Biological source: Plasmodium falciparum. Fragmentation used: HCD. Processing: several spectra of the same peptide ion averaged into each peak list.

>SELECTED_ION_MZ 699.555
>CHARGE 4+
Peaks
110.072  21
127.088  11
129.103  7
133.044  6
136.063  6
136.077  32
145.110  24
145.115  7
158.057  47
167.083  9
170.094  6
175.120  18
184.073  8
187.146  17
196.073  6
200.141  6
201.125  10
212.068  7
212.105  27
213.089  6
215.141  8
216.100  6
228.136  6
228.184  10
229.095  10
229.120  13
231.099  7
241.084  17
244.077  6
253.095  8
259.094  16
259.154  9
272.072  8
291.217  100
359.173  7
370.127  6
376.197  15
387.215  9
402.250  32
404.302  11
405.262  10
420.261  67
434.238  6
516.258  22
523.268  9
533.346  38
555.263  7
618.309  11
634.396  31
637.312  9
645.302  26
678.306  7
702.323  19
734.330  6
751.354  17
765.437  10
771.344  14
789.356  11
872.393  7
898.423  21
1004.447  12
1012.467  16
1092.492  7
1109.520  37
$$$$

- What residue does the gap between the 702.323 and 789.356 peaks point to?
  Measured gap 87.033 versus residue mass 87.032: a match to serine (S).

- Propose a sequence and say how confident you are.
  - (+144.10)-NQEEGSTNC(+57.02)S(+79.97)NVVEEEMTLEK(+144.10): 0.85
- (+144.10)-NQEEGST(+79.97)NC(+57.02)SNVVEEEMTLEK(+144.10): 0.05
These differ only in where the modification sits.

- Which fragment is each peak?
  y1 (291.217) | y2 (420.261) | y3 (533.346) | y4 (634.396) | y5 (765.437) | b1 (259.154) | b2 (387.215) | b3 (516.258) | b4 (645.302) | b5 (702.323) | b6 (789.356) | b8 (1004.447) | y2-H2O (402.250) | b6-H2O (771.344) | b7-H2O (872.393) | internal-TL-CO (187.146) | internal-VE-CO (201.125) | internal-TL (215.141) | internal-TN (216.100) | internal-VE (229.120) | internal-EE-CO (231.099) | internal-EE-H2O (241.084) | internal-EE (259.094) | imm. C(cam) (133.044) | cleaved tag (145.110)

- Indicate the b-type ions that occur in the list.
  b1, b2, b3, b4, b5, b6 and b8.

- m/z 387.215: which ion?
  m/z 387.215 is labelled b2, which refers to the first 2 residues (NQ), charge 1+.

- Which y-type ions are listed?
  y1, y2, y3, y4 and y5.